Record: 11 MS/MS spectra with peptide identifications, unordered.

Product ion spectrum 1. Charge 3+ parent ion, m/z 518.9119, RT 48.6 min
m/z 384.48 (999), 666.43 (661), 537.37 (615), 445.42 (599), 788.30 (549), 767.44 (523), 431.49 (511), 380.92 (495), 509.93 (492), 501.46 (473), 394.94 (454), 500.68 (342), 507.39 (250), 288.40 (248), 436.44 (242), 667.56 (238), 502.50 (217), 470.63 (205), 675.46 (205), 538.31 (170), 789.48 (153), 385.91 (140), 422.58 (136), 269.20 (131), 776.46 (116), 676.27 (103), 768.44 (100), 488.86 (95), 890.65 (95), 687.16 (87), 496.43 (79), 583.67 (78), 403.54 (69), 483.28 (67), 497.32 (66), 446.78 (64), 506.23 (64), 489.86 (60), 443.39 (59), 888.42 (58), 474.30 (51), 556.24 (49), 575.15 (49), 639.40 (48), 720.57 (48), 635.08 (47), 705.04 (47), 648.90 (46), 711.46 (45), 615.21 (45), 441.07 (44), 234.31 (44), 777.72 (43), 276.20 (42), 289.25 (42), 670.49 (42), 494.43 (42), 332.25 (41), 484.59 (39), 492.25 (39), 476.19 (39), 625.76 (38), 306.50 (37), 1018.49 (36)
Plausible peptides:
1. GAHFFDITEFQDK (0.99)
Modified residues: none
Precursor error: -0.8 ppm
Explained intensity: 50%
Order not shown by the fragments: G1-D6, F10-K13
Peak annotations: 269.20 -> y4++ | 384.48 -> y6++ | 385.91 -> b7-H2O++ | 394.94 -> b7++ | 436.44 -> b8-H2O++ | 445.42 -> b8++ | 509.93 -> b9++ | 537.37 -> y4 | 538.31 -> y4 M+1 | 666.43 -> y5 | 667.56 -> y5 M+1 | 675.46 -> b6 | 676.27 -> b6 M+1 | 767.44 -> y6 | 768.44 -> y6 M+1 | 1018.49 -> b9

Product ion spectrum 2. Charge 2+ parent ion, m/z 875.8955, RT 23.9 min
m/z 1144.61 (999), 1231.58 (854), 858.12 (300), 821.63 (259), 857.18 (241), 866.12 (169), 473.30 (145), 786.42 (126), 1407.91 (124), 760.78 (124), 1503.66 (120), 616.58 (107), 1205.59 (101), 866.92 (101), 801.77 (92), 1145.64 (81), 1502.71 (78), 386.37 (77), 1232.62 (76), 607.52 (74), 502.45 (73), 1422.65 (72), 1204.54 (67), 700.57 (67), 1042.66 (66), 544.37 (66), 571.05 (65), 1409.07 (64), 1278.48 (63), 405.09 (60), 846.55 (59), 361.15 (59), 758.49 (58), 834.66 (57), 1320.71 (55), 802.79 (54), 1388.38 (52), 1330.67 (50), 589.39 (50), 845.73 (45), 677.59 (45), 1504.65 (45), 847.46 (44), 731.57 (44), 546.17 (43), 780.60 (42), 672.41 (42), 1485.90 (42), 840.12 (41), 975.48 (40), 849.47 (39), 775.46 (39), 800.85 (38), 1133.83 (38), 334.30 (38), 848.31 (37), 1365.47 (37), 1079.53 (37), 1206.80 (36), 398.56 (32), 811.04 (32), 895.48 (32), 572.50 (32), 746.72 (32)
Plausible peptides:
1. FADSVSPC(+57.02)TNQASGPGR (0.99)
Modified residues: carbamidomethylation on C8
Precursor error: +1.4 ppm
Explained intensity: 46%
Order not shown by the fragments: F1-D3, P7-T9, P15-R17
Peak annotations: 334.30 -> b3 | 386.37 -> y4 | 473.30 -> y5 | 544.37 -> y6 | 589.39 -> b6-H2O | 616.58 -> y12++ | 672.41 -> y7 | 786.42 -> y8 | 1079.53 -> b10 | 1144.61 -> y11 | 1145.64 -> y11 M+1 | 1231.58 -> y12 | 1232.62 -> y12 M+1 | 1278.48 -> b12 | 1330.67 -> y13 | 1422.65 -> b14 | 1502.71 -> b15-NH3

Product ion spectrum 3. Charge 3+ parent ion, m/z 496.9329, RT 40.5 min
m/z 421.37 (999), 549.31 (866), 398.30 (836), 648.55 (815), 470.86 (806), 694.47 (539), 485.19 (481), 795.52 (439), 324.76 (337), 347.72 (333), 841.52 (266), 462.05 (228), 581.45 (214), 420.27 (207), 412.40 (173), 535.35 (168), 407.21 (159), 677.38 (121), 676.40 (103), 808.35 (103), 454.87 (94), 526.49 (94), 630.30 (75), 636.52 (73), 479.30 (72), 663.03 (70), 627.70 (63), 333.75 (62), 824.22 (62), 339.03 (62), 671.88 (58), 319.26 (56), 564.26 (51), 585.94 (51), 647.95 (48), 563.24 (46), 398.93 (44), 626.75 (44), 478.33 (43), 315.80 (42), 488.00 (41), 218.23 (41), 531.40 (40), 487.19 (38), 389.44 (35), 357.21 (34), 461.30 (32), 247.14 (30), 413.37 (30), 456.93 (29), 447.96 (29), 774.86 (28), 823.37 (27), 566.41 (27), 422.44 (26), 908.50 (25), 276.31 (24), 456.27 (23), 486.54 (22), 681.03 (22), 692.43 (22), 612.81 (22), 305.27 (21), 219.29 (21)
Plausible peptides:
1. QHFPALFVETTAK (0.99)
Modified residues: none
Precursor error: -0.3 ppm
Explained intensity: 79%
Source protein: Peptide hydrolase (BN1708_009560, A0A0G4KJD5)
Position in protein: 982-994
Order not shown by the fragments: H2-A5, A12-K13
Peak annotations: 218.23 -> y2 | 319.26 -> y3 | 324.76 -> y6++ | 347.72 -> b6++ | 398.30 -> y7++ | 412.40 -> b7-H2O++ | 420.27 -> y4 | 421.37 -> b7++ | 454.87 -> y8++ | 462.05 -> b8-H2O++ | 470.86 -> b8++ | 526.49 -> b9-H2O++ | 531.40 -> y5-H2O | 535.35 -> b9++ | 549.31 -> y5 | 581.45 -> b5 | 585.94 -> b10++ | 636.52 -> b11++ | 648.55 -> y6 | 676.40 -> b6-H2O | 677.38 -> b6-NH3 | 681.03 -> y12++ | 694.47 -> b6 | 795.52 -> y7 | 841.52 -> b7 | 908.50 -> y8

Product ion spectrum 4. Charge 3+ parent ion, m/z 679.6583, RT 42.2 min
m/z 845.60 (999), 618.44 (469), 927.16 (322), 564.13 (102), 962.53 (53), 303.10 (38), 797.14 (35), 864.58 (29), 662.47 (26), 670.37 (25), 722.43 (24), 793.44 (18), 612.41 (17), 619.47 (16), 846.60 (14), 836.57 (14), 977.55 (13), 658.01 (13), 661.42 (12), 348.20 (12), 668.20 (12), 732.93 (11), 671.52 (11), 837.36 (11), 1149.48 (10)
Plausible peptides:
1. LAYPGATYTHQGWWTER (0.90)
Modified residues: none
Precursor error: -0.5 ppm
Explained intensity: 84%
Order not shown by the fragments: L1-A2, G5-R17
Peak annotations: 564.13 -> y14+++ | 618.44 -> y15+++ | 797.14 -> y13++ | 845.60 -> y14++ | 927.16 -> y15++

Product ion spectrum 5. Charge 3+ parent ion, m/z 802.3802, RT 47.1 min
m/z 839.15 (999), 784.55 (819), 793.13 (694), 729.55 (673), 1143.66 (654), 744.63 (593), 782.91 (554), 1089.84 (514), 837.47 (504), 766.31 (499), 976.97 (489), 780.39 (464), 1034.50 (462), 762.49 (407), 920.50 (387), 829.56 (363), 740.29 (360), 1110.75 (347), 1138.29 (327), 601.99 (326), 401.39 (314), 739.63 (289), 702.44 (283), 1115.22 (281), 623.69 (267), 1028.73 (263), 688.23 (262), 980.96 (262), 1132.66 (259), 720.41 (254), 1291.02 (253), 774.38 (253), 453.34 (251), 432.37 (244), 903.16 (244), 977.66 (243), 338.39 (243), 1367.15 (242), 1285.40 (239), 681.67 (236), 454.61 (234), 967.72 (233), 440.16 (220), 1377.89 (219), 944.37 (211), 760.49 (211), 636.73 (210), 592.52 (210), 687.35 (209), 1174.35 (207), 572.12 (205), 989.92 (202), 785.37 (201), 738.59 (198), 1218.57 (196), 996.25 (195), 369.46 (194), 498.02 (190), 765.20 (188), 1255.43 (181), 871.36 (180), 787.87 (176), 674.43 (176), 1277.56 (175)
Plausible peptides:
1. LTGGSTGQPQDTFSEGLYIDYR (0.90)
Modified residues: none
Precursor error: +0.2 ppm
Explained intensity: 26%
Order not shown by the fragments: L1-Q8, P9-Q10, D11-T12, F13-S14, E15-L17, Y21-R22
Peak annotations: 338.39 -> y2 | 453.34 -> y3 | 702.44 -> b8 | 729.55 -> y5 | 740.29 -> y12++ | 839.15 -> b17++ | 920.50 -> b18++ | 976.97 -> b19++ | 1028.73 -> y8 | 1034.50 -> b20++ | 1143.66 -> b12 | 1377.89 -> b14

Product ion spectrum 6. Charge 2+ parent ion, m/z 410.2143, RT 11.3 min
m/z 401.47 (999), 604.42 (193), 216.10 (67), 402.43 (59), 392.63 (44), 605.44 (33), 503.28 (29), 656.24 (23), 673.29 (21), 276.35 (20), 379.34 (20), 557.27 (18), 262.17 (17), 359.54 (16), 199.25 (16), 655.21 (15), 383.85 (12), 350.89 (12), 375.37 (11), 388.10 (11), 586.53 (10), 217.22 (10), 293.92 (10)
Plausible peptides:
1. TNTQVEK (0.99)
Modified residues: none
Precursor error: +0.8 ppm
Explained intensity: 83%
Order not shown by the fragments: T1-N2, Q4-V5
Peak annotations: 216.10 -> b2 | 276.35 -> y2 | 401.47 -> p-H2O++ | 503.28 -> y4 | 604.42 -> y5 | 605.44 -> y5 M+1 | 656.24 -> b6-NH3 | 673.29 -> b6

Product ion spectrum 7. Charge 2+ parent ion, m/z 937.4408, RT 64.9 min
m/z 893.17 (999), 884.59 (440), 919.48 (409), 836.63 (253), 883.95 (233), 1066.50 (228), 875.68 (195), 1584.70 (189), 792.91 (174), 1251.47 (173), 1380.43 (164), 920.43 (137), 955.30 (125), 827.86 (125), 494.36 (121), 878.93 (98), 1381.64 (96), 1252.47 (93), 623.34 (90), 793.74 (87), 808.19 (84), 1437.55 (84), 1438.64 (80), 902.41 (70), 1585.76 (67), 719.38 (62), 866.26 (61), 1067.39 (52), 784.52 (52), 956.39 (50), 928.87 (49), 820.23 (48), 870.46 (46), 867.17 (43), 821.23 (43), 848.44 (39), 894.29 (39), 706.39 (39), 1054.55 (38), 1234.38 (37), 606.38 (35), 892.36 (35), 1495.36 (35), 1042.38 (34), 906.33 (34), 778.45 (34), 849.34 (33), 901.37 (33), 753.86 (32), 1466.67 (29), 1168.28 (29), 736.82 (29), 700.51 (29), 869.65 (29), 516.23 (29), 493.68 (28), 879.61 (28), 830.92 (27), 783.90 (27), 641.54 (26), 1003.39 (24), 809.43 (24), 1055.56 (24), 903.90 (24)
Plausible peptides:
1. SKYDPDNVFGQWFSLA (0.99)
Modified residues: none
Precursor error: -0.6 ppm
Explained intensity: 62%
Source protein: FAD-linked oxidoreductase srdI like protein (BN1708_015308, A0A0G4M435)
Position in protein: 462-477
Order not shown by the fragments: S1-D4, P5-D6, G10-Q11
Peak annotations: 494.36 -> b4 | 623.34 -> y5 | 706.39 -> b6 | 792.91 -> b13++ | 808.19 -> y7 | 820.23 -> b7 | 836.63 -> b14++ | 893.17 -> b15++ | 901.37 -> b8-H2O | 902.41 -> b8-NH3 | 919.48 -> b8 | 920.43 -> b8 M+1 | 955.30 -> y8 | 956.39 -> y8 M+1 | 1054.55 -> y9 | 1055.56 -> y9 M+1 | 1066.50 -> b9 | 1067.39 -> b9 M+1 | 1234.38 -> b11-NH3 | 1251.47 -> b11 | 1252.47 -> b11 M+1 | 1380.43 -> y12 | 1437.55 -> b12 | 1438.64 -> b12 M+1 | 1584.70 -> b13 | 1585.76 -> b13 M+1

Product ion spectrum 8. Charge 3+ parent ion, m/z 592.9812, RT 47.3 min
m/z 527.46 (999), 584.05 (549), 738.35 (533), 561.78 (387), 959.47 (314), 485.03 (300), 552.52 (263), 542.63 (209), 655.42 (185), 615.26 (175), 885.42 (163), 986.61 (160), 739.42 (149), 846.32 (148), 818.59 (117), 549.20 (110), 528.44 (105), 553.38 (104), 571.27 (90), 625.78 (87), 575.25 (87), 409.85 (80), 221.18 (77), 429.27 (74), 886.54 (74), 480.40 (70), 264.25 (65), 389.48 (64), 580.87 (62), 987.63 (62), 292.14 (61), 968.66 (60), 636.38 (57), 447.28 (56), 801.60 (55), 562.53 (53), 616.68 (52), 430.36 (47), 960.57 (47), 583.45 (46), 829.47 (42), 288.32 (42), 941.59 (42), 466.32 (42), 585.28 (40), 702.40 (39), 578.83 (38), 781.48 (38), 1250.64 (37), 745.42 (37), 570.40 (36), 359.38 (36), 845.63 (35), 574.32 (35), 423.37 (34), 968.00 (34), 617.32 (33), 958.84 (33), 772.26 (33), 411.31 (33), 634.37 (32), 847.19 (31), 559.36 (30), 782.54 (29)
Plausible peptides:
1. TNGEFSPILYQPAALR (0.99)
Modified residues: none
Precursor error: +0.6 ppm
Explained intensity: 45%
Order not shown by the fragments: T1-N2, G3-F5, P7-I8, P12-A13, L15-R16
Peak annotations: 264.25 -> y5++ | 288.32 -> y2 | 359.38 -> y3 | 409.85 -> y7++ | 466.32 -> y8++ | 480.40 -> b9++ | 527.46 -> y5 | 528.44 -> y5 M+1 | 549.20 -> b5 | 561.78 -> b10++ | 571.27 -> y10++ | 615.26 -> y11++ | 625.78 -> b11++ | 636.38 -> b6 | 655.42 -> y6 | 745.42 -> b14++ | 781.48 -> y14++ | 818.59 -> y7 | 846.32 -> b8 | 847.19 -> b8 M+1 | 959.47 -> b9 | 960.57 -> b9 M+1 | 1250.64 -> b11

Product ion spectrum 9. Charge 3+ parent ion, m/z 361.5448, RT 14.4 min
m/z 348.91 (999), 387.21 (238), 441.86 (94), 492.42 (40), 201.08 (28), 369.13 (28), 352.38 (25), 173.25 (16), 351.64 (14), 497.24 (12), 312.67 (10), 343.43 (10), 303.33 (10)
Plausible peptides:
1. VTADPKPGVAK (0.90)
Modified residues: none
Precursor error: -0.5 ppm
Explained intensity: 92%
Order not shown by the fragments: A3-D4, P5-K11
Peak annotations: 348.91 -> y7++ | 369.13 -> b4-H2O | 387.21 -> b4 | 441.86 -> y9++ | 492.42 -> y10++

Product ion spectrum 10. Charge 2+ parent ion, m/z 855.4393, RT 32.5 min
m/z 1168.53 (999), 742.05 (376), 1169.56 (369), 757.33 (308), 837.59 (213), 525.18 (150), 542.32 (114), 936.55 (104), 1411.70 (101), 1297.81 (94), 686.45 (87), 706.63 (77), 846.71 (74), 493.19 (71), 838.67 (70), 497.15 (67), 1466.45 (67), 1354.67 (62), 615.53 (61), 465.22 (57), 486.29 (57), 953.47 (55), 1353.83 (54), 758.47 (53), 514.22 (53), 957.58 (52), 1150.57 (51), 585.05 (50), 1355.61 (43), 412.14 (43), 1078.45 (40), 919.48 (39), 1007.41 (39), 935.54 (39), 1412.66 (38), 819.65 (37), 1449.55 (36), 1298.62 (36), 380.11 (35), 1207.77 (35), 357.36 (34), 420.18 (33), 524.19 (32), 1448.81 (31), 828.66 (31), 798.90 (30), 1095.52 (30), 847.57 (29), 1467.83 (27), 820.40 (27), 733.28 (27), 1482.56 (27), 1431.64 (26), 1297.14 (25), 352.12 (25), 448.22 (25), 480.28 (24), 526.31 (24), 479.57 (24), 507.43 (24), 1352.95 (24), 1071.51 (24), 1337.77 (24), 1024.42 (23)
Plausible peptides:
1. LKDEEAAVADLEAAHK (0.90)
Modified residues: none
Precursor error: +0.5 ppm
Explained intensity: 24%
Order not shown by the fragments: L1-D3, V8-K16
Peak annotations: 357.36 -> b3 | 486.29 -> b4 | 615.53 -> b5 | 686.45 -> b6 | 757.33 -> b7 | 758.47 -> b7 M+1 | 837.59 -> y8-NH3 | 838.67 -> y8-NH3 M+1 | 935.54 -> y9-H2O | 936.55 -> y9-NH3 | 953.47 -> y9 | 1095.52 -> y11 | 1337.77 -> b13-H2O | 1353.83 -> y13

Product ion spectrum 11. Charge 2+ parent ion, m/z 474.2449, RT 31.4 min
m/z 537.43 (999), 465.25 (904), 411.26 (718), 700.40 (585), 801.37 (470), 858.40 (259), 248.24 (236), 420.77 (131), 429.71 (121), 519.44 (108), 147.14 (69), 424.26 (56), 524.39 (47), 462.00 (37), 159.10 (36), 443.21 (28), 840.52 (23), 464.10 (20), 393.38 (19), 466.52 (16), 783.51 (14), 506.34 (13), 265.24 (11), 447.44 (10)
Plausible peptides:
1. TPGPALYTGA (0.99)
Modified residues: none
Precursor error: -0.8 ppm
Explained intensity: 91%
Order not shown by the fragments: T1-A5
Peak annotations: 147.14 -> y2 | 248.24 -> y3 | 411.26 -> y4 | 424.26 -> b5 | 465.25 -> p-H2O++ | 506.34 -> y5-H2O | 519.44 -> b6-H2O | 524.39 -> y5 | 537.43 -> b6 | 700.40 -> b7 | 783.51 -> b8-H2O | 801.37 -> b8 | 840.52 -> b9-H2O | 858.40 -> b9

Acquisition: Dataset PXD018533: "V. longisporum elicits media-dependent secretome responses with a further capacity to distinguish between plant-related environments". This sample is of Verticillium longisporum origin. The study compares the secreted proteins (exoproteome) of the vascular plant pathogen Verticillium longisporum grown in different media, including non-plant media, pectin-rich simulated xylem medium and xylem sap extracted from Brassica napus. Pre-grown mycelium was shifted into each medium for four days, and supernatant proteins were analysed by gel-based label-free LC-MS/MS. Recorded for this sample: strain: Vl43; material: culture supernatant (exoproteome); medium: simulated xylem medium; time: 4 days in test medium after 4 days pre-culture. Digestion was done with trypsin. Tandem mass spectra were obtained on LTQ Orbitrap Velos by means of CID fragmentation. Fragment m/z values are accurate only to about 0.5.